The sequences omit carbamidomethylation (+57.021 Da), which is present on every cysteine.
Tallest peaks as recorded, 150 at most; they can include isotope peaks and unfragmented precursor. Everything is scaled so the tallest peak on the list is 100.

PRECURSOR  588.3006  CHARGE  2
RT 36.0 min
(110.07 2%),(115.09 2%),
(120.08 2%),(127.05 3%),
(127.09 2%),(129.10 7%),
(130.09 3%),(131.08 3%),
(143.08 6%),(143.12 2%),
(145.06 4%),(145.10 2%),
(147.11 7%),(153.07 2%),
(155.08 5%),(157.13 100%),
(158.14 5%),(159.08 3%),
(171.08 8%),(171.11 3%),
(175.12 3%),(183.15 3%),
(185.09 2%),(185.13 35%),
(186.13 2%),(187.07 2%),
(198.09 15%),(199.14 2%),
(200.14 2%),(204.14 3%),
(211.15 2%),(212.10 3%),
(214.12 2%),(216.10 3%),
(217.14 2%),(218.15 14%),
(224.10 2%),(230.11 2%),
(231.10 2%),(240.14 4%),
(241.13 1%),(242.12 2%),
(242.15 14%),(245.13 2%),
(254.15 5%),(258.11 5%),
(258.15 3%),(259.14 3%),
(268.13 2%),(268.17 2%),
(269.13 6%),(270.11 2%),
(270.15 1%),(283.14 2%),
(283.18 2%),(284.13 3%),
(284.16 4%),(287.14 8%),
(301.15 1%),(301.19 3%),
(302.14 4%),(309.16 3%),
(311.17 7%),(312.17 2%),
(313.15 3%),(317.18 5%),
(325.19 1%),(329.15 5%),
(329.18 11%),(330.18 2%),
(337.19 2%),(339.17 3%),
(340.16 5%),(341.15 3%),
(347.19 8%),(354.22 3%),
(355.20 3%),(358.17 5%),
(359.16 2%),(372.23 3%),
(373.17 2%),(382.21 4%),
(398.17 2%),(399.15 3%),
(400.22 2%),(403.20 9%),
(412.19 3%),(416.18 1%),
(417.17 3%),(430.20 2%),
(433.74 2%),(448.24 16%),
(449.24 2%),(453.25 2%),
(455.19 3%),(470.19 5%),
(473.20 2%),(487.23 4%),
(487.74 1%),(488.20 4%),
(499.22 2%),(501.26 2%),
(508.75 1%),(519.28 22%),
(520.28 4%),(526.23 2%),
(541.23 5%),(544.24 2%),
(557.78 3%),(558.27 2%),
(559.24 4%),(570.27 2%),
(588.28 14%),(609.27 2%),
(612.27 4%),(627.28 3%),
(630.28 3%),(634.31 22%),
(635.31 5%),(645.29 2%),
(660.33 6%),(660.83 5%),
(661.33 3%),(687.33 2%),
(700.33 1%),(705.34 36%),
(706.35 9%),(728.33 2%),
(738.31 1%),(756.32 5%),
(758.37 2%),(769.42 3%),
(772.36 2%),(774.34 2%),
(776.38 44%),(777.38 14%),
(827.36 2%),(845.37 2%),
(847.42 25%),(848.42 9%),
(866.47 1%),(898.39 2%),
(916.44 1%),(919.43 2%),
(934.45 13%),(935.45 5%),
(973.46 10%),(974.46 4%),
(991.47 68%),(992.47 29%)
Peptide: ALGSAAADATEAK - 0.99
Modifications: none; Formula: C48H82N14O20; Theoretical neutral mass: 1174.5830 Da; Error: +3.1 ppm; Explained intensity: 73%; Bond coverage: 11 of 12; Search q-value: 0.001; Protein's organism: Homo sapiens; Precursor neutral mass: 1174.587 Da; Cleavage: one end was not made by the enzyme; Order not fixed by the main ion series: A1-L2
Annotation: a_2 at 157.13 | y_11 at 991.47 | y_8 at 776.38 | y_7 at 705.34 | b_2 at 185.13 | y_11 isotope at 992.47 | y_9 at 847.42 | y_5 at 519.28 | y_6 at 634.31 | y_4 at 448.24 | internal-GSA-H2O at 198.09 | y_2 at 218.15 | b_3 at 242.15 | y_8 isotope at 777.38 | y_10 at 934.45 | b_4 at 329.18 | y_11-H2O at 973.46 | y_7 isotope at 706.35 | y_9 isotope at 848.42 | y_3 at 347.19 | internal-GSAA at 287.14 | b_4-H2O at 311.17 | y_1-H2O at 129.10 | y_1 at 147.11 | internal-AA at 143.08 | a_2 isotope at 158.14 | y_6 isotope at 635.31 | y_10 isotope at 935.45 | internal-AAD at 258.11 | internal-AAAD at 329.15 | internal-LGS-H2O at 240.14 | y_5 isotope at 520.28 | internal-GS at 145.06 | b_5-H2O at 382.21 | y_11-H2O(2+) at 487.23 | y_11-H2O isotope at 974.46 | internal-ATE at 302.14 | internal-LG at 171.11 | internal-GSA at 216.10 | a_5 at 372.23 | internal-SA at 159.08 | internal-SA-CO at 131.08 | y_1-NH3 at 130.09 | internal-ATE-H2O at 284.13 | internal-SAA-H2O at 212.10 | internal-GS-H2O at 127.05 | internal-LGS at 258.15 | a_4 at 301.19 | internal-SAA at 230.11 | y_5-H2O at 501.26 | y_8-H2O at 758.37 | internal-AA-CO at 115.09 | internal-ADAT at 359.16 | y_4 isotope at 449.24 | internal-LG-CO at 143.12 | y_7-H2O at 687.33 | internal-ATEA at 373.17 | y_2-H2O at 200.14 | b_2 isotope at 186.13 | internal-AD at 187.07 | internal-TE at 231.10 | b_5 at 400.22 | b_6-H2O at 453.25 | internal-AAA at 214.12 | internal-SAAA at 301.15 | y_11-H2O(2+) isotope at 487.74 | y_10-H2O at 916.44

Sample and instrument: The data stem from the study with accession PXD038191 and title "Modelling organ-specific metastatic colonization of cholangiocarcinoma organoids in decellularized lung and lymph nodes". organism=Homo sapiens. The sample: material: decellularized lung tissue. The digest was prepared with trypsin. Instrument: Orbitrap Fusion Lumos (fragmentation by HCD).